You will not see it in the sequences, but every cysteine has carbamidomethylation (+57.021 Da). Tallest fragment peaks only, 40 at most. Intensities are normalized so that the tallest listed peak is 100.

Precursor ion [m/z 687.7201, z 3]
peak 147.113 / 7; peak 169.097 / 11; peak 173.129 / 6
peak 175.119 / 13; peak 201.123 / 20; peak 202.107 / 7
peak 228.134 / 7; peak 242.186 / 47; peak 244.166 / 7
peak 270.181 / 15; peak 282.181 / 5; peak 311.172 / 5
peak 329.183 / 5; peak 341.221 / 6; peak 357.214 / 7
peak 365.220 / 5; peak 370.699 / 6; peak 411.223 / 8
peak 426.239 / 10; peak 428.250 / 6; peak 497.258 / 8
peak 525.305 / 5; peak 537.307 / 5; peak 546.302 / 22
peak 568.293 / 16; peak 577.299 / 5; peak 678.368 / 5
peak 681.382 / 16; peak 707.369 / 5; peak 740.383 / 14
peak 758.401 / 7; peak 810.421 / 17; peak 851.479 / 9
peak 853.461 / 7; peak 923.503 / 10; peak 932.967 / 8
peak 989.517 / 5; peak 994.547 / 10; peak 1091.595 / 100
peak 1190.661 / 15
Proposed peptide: K(fo)ISSVQSIVPALEIANAHR
Confidence: 0.45
Close rivals: (fo)-KISSVQSIVPALEIANAHR, probability 0.40
Too few site-determining ions to place the modification firmly.
From protein: 60 kDa heat shock protein, mitochondrial (Hspd1, P63038); Position in protein: 250-268; Neutral mass: 2060.138 Da
Fragment annotation (first sequence): 175.119 y1+ | 497.258 y4+ | 568.293 y5+ | 681.382 y6+ | 810.421 y7+ | 923.503 y8+ | 994.547 y9+ | 1091.595 y10+ | 546.302 y10++ | 1190.661 y11+ | 270.181 b2+ | 357.214 b3+ | 758.401 b7+ | 426.239 b4-H2O+ | 525.305 b5-H2O+ | 740.383 b7-H2O+ | 370.699 b7-H2O++ | 242.186 a2+ | 169.097 int(PA) | 173.129 int(IS-CO) | 201.123 int(IS) | 228.134 int(VQ) | 282.181 int(PAL) | 311.172 int(QSI-H2O) | 329.183 int(QSI) | 411.223 int(PALE) | 428.250 int(VQSI)

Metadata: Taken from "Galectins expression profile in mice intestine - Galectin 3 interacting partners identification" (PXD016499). The sample derives from Mus musculus. The sample: strain: C57BL/6; material: jejunum enterocytes. Digestion enzyme: trypsin. Method used for fragmentation: HCD.